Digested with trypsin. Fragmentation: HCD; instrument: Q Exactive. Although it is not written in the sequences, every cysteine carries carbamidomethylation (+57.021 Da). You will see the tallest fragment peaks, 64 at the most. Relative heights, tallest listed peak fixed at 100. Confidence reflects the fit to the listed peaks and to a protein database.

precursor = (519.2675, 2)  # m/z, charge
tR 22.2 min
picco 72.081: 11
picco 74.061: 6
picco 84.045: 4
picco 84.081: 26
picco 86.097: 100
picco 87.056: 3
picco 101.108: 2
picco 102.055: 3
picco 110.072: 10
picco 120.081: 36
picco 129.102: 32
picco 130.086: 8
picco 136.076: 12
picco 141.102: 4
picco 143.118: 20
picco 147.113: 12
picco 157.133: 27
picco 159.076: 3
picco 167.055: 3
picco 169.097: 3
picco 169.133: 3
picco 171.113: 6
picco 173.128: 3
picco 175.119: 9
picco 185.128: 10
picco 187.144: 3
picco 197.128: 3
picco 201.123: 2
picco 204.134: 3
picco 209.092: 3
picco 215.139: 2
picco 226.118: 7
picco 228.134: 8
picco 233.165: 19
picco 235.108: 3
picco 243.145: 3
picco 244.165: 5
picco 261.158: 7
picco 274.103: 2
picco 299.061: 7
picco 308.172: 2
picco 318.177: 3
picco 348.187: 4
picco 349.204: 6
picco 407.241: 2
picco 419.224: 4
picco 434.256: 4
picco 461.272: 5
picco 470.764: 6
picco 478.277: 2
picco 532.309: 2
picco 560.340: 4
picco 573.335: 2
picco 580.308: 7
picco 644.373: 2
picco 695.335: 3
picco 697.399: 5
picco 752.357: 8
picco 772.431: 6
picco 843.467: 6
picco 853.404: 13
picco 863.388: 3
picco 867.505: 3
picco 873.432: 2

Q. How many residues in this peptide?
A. Peptide length = 9 residues.

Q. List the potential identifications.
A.
  ALTGDYIER [0.99]

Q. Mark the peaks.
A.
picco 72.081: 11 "?"
picco 74.061: 6 "imm. T"
picco 84.045: 4 "imm. E-H2O"
picco 84.081: 26 "?"
picco 86.097: 100 "imm. L/I"
picco 87.056: 3 "?"
picco 101.108: 2 "?"
picco 102.055: 3 "imm. E"
picco 110.072: 10 "?"
picco 120.081: 36 "?"
picco 129.102: 32 "?"
picco 130.086: 8 "?"
picco 136.076: 12 "imm. Y"
picco 141.102: 4 "?"
picco 143.118: 20 "?"
picco 147.113: 12 "?"
picco 157.133: 27 "a2"
picco 159.076: 3 "?"
picco 167.055: 3 "?"
picco 169.097: 3 "?"
picco 169.133: 3 "?"
picco 171.113: 6 "?"
picco 173.128: 3 "?"
picco 175.119: 9 "y1"
picco 185.128: 10 "b2"
picco 187.144: 3 "?"
picco 197.128: 3 "?"
picco 201.123: 2 "?"
picco 204.134: 3 "?"
picco 209.092: 3 "?"
picco 215.139: 2 "?"
picco 226.118: 7 "?"
picco 228.134: 8 "?"
picco 233.165: 19 "?"
picco 235.108: 3 "?"
picco 243.145: 3 "?"
picco 244.165: 5 "?"
picco 261.158: 7 "?"
picco 274.103: 2 "internal TGD"
picco 299.061: 7 "?"
picco 308.172: 2 "?"
picco 318.177: 3 "?"
picco 348.187: 4 "?"
picco 349.204: 6 "?"
picco 407.241: 2 "?"
picco 419.224: 4 "?"
picco 434.256: 4 "?"
picco 461.272: 5 "?"
picco 470.764: 6 "?"
picco 478.277: 2 "?"
picco 532.309: 2 "?"
picco 560.340: 4 "?"
picco 573.335: 2 "?"
picco 580.308: 7 "y4"
picco 644.373: 2 "?"
picco 695.335: 3 "y5"
picco 697.399: 5 "?"
picco 752.357: 8 "y6"
picco 772.431: 6 "?"
picco 843.467: 6 "?"
picco 853.404: 13 "y7"
picco 863.388: 3 "?"
picco 867.505: 3 "?"
picco 873.432: 2 "?"